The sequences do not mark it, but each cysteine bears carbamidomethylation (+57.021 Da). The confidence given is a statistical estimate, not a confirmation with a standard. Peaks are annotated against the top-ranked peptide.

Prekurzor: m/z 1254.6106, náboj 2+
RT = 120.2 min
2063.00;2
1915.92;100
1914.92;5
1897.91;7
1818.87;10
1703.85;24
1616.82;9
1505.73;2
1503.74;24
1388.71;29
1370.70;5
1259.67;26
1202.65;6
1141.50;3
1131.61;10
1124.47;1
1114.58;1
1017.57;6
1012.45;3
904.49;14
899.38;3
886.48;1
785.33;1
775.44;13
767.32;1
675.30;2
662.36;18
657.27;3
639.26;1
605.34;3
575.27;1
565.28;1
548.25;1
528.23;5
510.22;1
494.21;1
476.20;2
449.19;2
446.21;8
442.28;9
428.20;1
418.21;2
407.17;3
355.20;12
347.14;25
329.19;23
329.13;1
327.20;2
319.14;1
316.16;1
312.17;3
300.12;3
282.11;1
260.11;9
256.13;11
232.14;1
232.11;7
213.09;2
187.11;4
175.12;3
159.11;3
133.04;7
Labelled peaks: [(175.12, "y1+ +R"), (232.14, "y2+ +G"), (329.19, "y3+ +P"), (442.28, "y4+ +L"), (605.34, "y5+ +Y"), (662.36, "y6+ +G"), (775.44, "y7+ +I"), (904.49, "y8+ +E"), (1017.57, "y9+ +I"), (1131.61, "y10+ +N"), (1202.65, "y11+ +A"), (1259.67, "y12+ +G"), (1388.71, "y13+ +E"), (1503.74, "y14+ +D"), (1616.82, "y15+ +L"), (1703.85, "y16+ +S"), (1818.87, "y17+ +D"), (1915.92, "y18+ +P"), (2063.00, "y19+ +F"), (187.11, "b2+ +SV"), (347.14, "b3+ +C"), (446.21, "b4+ +V"), (312.17, "y3-NH3+"), (886.48, "y8-H2O+"), (1114.58, "y10-NH3+"), (1370.70, "y13-H2O+"), (1897.91, "y18-H2O+"), (329.13, "b3-H2O+"), (428.20, "b4-H2O+"), (575.27, "b5-H2O+"), (159.11, "a2+"), (319.14, "a3+"), (418.21, "a4+"), (213.09, "internal-PD"), (232.11, "internal-VC-CO"), (260.11, "internal-VC"), (282.11, "internal-PDS-H2O"), (300.12, "internal-PDS"), (407.17, "internal-CVF"), (528.23, "internal-PDSLD"), (657.27, "internal-PDSLDE"), (133.04, "imm(C(cam))")]
Ranking:
1. SVCVFPDSLDEGANIEIGYLPGR (near certain, 99%)
Chemical formula: C110H170N28O37S
Error: +2.6 ppm
Bond coverage: 21 of 22
Organism: Staphylococcus aureus
Observed mass: 2507.207 Da

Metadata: The sample was prepared from Staphylococcus aureus. The proteins underwent trypsin digestion. Measured on Orbitrap Fusion Lumos.